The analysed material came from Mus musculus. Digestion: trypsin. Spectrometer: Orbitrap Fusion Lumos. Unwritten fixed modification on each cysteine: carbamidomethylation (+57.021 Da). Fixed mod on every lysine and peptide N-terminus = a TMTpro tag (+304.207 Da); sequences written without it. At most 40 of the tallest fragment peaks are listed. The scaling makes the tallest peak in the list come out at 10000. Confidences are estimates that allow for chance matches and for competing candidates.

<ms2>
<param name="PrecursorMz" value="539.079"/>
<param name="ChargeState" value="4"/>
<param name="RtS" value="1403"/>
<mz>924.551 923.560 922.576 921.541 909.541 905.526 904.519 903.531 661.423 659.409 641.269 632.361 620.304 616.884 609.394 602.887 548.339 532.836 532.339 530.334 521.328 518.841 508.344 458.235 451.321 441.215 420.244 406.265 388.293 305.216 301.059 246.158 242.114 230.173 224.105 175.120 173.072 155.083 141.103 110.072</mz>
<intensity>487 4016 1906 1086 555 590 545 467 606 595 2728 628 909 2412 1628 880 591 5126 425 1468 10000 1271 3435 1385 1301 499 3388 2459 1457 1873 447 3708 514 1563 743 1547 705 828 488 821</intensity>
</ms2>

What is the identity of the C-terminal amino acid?
K, lysine.

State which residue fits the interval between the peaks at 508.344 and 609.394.
The residue mass of threonine (T) is 101.048, which matches the gap of 101.050.

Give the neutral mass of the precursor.
2152.287 Da; that is (m/z − 1.00728) times 4.

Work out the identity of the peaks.
- 451.321: y1
- 508.344: y2
- 609.394: y3
- 921.541: y7
- 406.265: b1
- 632.361: b3
- 532.836: b4++
- 616.884: b6++
- 903.531: y7-H2O
- 904.519: y7-NH3
- 224.105: internal PGS-H2O
- 242.114: internal PGS
- 659.409: internal PEK
- 924.551: internal PEKPAP
- 305.216: cleaved tag
- 905.526: y7-NH3 isotope

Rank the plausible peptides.
#1 TPEKPAPGSATGK (confidence 99%)

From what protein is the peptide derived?
Ankyrin-2 (Ank2, Q8C8R3), residues 1905 to 1917.

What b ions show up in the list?
b1, b3, b4 and b6.

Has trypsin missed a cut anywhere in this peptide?
No missed cleavages.

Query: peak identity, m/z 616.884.
m/z: 616.884 | Ion: b6++ | Description: the first 6 residues (TPEKPA), charge 2+